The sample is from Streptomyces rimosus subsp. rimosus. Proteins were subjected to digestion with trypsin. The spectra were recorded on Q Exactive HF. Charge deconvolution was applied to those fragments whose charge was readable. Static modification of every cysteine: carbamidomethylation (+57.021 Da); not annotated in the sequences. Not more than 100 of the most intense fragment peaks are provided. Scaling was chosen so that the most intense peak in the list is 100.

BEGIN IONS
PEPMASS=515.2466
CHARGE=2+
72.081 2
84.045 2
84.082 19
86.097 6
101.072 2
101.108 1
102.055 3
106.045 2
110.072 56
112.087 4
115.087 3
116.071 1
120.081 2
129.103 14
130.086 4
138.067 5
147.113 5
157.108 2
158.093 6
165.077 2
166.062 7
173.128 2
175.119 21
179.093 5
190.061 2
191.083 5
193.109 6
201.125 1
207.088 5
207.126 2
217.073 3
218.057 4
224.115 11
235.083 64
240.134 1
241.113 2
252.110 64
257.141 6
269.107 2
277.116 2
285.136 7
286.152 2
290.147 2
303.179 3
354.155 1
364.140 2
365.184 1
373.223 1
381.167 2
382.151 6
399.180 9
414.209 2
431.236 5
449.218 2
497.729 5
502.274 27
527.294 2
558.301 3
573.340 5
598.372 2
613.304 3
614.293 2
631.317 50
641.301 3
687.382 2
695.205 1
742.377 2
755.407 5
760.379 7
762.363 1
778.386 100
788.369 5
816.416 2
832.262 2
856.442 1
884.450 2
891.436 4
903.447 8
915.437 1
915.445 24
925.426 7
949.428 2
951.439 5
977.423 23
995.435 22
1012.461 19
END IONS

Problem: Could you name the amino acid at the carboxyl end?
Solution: It is arginine (R).

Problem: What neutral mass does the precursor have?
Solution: Subtract 1.00728 from the m/z and multiply the result by 2: 1028.479 Da.

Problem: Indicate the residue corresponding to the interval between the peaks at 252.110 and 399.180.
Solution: A difference of 147.070 is observed; it matches phenylalanine (F), residue mass 147.068.

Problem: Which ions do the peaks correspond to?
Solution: 175.119 [y1]; 303.179 [y3]; 431.236 [y4]; 502.274 [y5]; 631.317 [y6]; 778.386 [y7]; 915.445 [y8]; 252.110 [b2]; 399.180 [b3]; 157.108 [y1-18]; 158.093 [y1-17]; 286.152 [y3-17]; 414.209 [y4-17]; 613.304 [y6-18]; 614.293 [y6-17]; 760.379 [y7-18]; 449.218 [y8-18(2+)]; 235.083 [b2-17]; 381.167 [b3-18]; 382.151 [b3-17]; 224.115 [a2]; 257.141 [int HF-28]; 277.116 [int FE]; 285.136 [int HF]; 84.045 [imm(E-18)]; 101.072 [imm(Q)]; 102.055 [imm(E)]; 110.072 [imm(H)]; 112.087 [imm(R-17)]; 120.081 [imm(F)]

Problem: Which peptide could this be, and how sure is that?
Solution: {"NHFEAQGAR": "very strong"}

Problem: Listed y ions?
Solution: y1, y3, y4, y5, y6, y7 and y8.

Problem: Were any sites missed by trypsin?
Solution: Zero.

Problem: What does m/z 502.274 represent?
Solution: Peak at m/z 502.274, assigned y5: the last 5 residues (AQGAR), charge 1+.